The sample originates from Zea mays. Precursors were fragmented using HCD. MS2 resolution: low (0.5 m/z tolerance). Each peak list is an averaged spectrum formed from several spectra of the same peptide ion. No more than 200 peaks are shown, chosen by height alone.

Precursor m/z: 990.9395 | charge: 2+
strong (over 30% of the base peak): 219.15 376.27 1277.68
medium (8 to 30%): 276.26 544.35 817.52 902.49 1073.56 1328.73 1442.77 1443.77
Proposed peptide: VEM[Oxidation]VNDGM[Oxidation]QEFFVEFK (prob. 60%)
Peak identities:
| m/z | ion |
|---|---|
| 276.26 | y2-H2O |
| 376.27 | b3 |
| 1073.56 | y8 |
| 1277.68 | y10 |
| 1442.77 | b12-NH3 |
| 1443.77 | b12-NH3 M+1 |